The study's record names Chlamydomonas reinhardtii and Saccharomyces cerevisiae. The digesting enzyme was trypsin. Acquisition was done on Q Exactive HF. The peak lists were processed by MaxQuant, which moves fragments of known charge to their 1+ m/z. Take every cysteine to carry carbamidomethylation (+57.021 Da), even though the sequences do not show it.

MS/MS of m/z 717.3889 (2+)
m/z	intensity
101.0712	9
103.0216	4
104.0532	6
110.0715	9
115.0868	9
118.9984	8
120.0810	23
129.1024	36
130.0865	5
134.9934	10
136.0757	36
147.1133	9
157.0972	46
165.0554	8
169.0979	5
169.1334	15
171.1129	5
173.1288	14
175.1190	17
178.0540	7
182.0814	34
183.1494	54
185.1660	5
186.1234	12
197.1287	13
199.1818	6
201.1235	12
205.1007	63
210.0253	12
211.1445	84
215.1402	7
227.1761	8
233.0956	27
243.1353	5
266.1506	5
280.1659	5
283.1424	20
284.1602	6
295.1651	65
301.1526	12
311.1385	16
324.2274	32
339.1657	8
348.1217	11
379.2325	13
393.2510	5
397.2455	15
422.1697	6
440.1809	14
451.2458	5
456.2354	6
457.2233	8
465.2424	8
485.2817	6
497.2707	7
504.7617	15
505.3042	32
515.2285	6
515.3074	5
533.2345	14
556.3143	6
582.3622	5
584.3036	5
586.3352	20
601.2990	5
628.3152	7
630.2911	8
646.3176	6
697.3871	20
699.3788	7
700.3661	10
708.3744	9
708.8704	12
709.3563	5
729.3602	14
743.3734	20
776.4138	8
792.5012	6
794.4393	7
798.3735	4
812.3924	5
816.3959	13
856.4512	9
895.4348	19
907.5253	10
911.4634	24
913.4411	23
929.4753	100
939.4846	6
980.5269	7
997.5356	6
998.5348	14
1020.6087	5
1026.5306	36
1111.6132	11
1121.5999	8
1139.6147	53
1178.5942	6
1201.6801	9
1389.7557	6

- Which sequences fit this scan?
  1. TMDGKPVSLPLLY [0.99]

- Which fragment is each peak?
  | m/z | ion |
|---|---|
| 182.0814 | y1 |
| 295.1651 | y2 |
| 505.3042 | y4 |
| 1201.6801 | y11 |
| 233.0956 | b2 |
| 348.1217 | b3 |
| 533.2345 | b5 |
| 630.2911 | b6 |
| 729.3602 | b7 |
| 816.3959 | b8 |
| 929.4753 | b9 |
| 465.2424 | b9²⁺ |
| 1026.5306 | b10 |
| 1139.6147 | b11 |
| 515.2285 | b5-H2O |
| 911.4634 | b9-H2O |
| 456.2354 | b9-H2O²⁺ |
| 504.7617 | b10-H2O²⁺ |
| 1121.5999 | b11-H2O |
| 205.1007 | a2 |
| 998.5348 | a10 |
| 1111.6132 | a11 |
| 708.8704 | prec-NH3²⁺ |
| 169.1334 | int. PV-CO |
| 173.1288 | int. SL-CO |
| 183.1494 | int. LP-CO |
| 186.1234 | int. GK |
| 197.1287 | int. PV |
| 199.1818 | int. LL-CO |
| 201.1235 | int. SL |
| 211.1445 | int. LP |
| 227.1761 | int. LL |
| 266.1506 | int. PVS-H2O |
| 284.1602 | int. PVS |
| 301.1526 | int. DGK |
| 324.2274 | int. LPL |
| 397.2455 | int. PVSL |
| 104.0532 | imm. M |
| 136.0757 | imm. Y |

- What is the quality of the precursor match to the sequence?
  Taking 717.3891 as the calculated m/z, the error equals -0.2 ppm.